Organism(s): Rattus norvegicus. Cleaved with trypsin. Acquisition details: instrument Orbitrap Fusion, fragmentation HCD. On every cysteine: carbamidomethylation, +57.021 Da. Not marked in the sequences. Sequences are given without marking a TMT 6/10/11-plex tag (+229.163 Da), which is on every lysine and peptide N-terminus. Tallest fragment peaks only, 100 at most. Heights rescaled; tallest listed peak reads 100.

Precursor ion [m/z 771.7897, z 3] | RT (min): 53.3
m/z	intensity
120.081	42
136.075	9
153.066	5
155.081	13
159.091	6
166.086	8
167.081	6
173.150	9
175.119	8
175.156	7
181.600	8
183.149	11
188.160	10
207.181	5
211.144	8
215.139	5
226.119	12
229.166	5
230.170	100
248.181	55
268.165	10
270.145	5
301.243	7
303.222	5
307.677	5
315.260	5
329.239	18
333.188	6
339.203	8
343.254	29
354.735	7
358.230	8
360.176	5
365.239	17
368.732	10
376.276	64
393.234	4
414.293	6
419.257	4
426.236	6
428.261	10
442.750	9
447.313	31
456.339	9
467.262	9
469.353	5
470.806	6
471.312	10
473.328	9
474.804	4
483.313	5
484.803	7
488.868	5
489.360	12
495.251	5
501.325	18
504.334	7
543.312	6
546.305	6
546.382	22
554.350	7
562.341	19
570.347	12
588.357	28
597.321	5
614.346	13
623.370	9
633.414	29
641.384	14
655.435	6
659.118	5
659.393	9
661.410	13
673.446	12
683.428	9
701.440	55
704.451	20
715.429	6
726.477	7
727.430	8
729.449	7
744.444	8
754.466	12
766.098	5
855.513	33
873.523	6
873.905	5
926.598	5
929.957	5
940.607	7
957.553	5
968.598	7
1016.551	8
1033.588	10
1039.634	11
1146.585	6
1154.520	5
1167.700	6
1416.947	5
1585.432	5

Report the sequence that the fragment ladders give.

Neutral mass 2312.347 Da (precursor m/z 771.7897, 3+).

Here is the y series, read from the C-terminus and starting from water plus a proton (19.018):
y1 376.276: +357.258 = K(+229.16)
y2 489.360: +113.084 = L/I
y3 546.382: +57.022 = G
y4 633.414: +87.032 = S
y5 704.451: +71.037 = A
y 1033.588: +329.137 = a gap that this step does not resolve
The whole peptide (MH+) lies 1279.77 above the last y ion, matching a gap that this step does not resolve

b series | from N-terminus | start H+ (1.007):
b1 343.254: +342.247 = L/I with the terminal +229.16
b2 414.293: +71.039 = A
b3 501.325: +87.032 = S
b4 588.357: +87.032 = S
b5 701.440: +113.083 = L/I
b7 855.513: +154.073 = a gap, perhaps G + P
b8 968.598: +113.085 = L/I
b9 1039.634: +71.036 = A
b10 1167.700: +128.066 = Q

The complement of y 1033.588 lies 113.07 from b 1167.700: L/I

These singly charged ions give only part of the sequence: LASSL<gap 154.073>LAQL<gap 329.137>ASGLK. Read L as L or I.

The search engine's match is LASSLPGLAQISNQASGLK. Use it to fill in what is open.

154.073 Da is PG, whose residues add up to 154.074.
329.137 Da is SNQ, whose residues add up to 329.134.
The whole peptide comes to 2312.347 Da, against 2312.347 measured.

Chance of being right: 99%
Assignments: 230.17 whole tag; 268.17 int(LPG); 315.26 a1; 339.20 int(PGLA); 343.25 b1; 376.28 y1; 414.29 b2; 467.26 int(PGLAQ); 473.33 a3; 483.31 b3-H2O; 489.36 y2; 501.33 b3; 546.38 y3; 570.35 b4-H2O; 588.36 b4; 633.41 y4; 673.45 a5; 683.43 b5-H2O; 701.44 b5; 704.45 y5; 855.51 b7; 940.61 a8; 968.60 b8; 1016.55 y8-NH3; 1033.59 y8; 1039.63 b9; 1167.70 b10
Likely also present: VPQSICTMFNVM[+15.9949]VDAK, 3+, precursor 772.07. Ions: 447.31 y2; 554.35 b3; 562.34 y3; 641.38 b4; 661.41 y4; 754.47 b5; 1146.59 b8